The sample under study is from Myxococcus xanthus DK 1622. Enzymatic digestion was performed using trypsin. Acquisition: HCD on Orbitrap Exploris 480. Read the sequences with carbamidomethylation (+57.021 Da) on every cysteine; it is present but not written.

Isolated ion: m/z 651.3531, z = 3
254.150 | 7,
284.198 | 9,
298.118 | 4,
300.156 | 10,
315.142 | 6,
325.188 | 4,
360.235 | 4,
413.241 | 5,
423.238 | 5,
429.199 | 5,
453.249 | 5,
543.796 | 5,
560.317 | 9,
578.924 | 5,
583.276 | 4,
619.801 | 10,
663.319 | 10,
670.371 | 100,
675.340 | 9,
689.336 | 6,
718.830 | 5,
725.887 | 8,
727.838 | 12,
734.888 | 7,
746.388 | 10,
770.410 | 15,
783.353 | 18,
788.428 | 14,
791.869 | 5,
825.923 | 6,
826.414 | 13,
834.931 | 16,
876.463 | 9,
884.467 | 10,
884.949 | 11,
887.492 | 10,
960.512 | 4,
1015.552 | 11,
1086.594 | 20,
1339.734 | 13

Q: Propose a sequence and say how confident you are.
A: ALVEAEPGVAQVLDAEGKR
Conf.: very strong, 99%

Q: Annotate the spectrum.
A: {"360.235": "y3", "560.317": "y5", "675.340": "y6", "788.428": "y7", "887.492": "y8", "1015.552": "y9", "1086.594": "y10", "543.796": "y10²⁺", "1339.734": "y13", "670.371": "y13²⁺", "734.888": "y14²⁺", "770.410": "y15²⁺", "834.931": "y16²⁺", "884.467": "y17²⁺", "284.198": "b3", "413.241": "b4", "725.887": "y14-H2O²⁺", "825.923": "y16-H2O²⁺", "826.414": "y16-NH3²⁺", "254.150": "internal PGV", "300.156": "internal VEA", "325.188": "internal PGVA", "429.199": "internal VEAE", "453.249": "internal PGVAQ"}

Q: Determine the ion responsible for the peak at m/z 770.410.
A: You are looking at y15²⁺ at m/z 770.410, which corresponds to the last 15 residues (AEPGVAQVLDAEGKR), charge 2+.

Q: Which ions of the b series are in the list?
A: b3 and b4.

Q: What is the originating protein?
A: Type I phosphodiesterase/nucleotide pyrophosphatase family protein (MXAN_4303, Q1D4E5), residues 303 to 321.

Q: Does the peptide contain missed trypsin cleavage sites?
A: Cleavage was missed after K18, for a total of 1.